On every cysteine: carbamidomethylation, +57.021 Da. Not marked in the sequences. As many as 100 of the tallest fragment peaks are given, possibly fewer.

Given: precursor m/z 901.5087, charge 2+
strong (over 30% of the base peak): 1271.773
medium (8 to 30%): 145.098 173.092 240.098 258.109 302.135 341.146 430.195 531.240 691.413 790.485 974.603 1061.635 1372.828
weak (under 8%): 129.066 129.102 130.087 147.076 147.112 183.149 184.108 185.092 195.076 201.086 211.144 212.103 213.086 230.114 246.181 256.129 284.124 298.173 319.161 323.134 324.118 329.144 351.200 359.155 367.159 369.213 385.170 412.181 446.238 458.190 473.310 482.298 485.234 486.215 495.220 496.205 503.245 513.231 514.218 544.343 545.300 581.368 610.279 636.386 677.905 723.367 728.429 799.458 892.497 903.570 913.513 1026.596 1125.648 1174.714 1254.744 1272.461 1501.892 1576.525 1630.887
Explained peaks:
  129.102 y(1)-H2O
  130.087 y(1)-NH3
  145.098 a(2)
  147.112 y(1)
  173.092 b(2)
  183.149 int PL-CO
  201.086 int AE
  211.144 int PL
  212.103 int QT-H2O
  230.114 int QT
  240.098 int EQ-H2O
  246.181 y(2)
  258.109 int EQ
  284.124 b(3)-H2O
  302.135 b(3)
  329.144 int AEQ
  341.146 int EQT-H2O
  359.155 int EQT
  369.213 int PLSA
  412.181 b(4)-H2O
  430.195 b(4)
  446.238 int FANL
  473.310 y(4)
  482.298 int PLSAL
  503.245 a(5)
  513.231 b(5)-H2O
  514.218 b(5)-NH3
  531.240 b(5)
  544.343 y(5)
  581.368 int PLSALV
  610.279 b(6)-H2O
  636.386 y(12)++
  677.905 y(13)-H2O++
  691.413 y(6)
  723.367 b(7)-H2O
  790.485 y(7)
  892.497 precursor-H2O++
  903.570 y(8)
  974.603 y(9)
  1061.635 y(10)
  1174.714 y(11)
  1254.744 y(12)-NH3
  1271.773 y(12)
  1372.828 y(13)
Peptide: TAEQTPLSALVFANLVK - firm
Formula: C82H136N20O25; Share of listed intensity explained: 84%; Cleavages seen: 14 of 16; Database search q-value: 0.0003; Protein: Aldehyde dehydrogenase (BJF96_g7982, A0A2J8BVM0); Residues: 189-205; Protein's organism: Verticillium dahliae; Measured neutral mass: 1801.003 Da; Residues the ladder does not order: T1-A2, N14-L15

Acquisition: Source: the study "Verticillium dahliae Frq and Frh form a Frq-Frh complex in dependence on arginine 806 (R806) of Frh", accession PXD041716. The material is from Verticillium dahliae JR2. The sample: strain: JR2; material: mycelium; medium: simulated xylem medium; time: 2 days; extract: GFP pull-down eluate. The digesting enzyme was trypsin. These spectra were measured on Q Exactive HF. Multiply charged fragments may be listed at their singly charged m/z, since the data were charge-deconvoluted.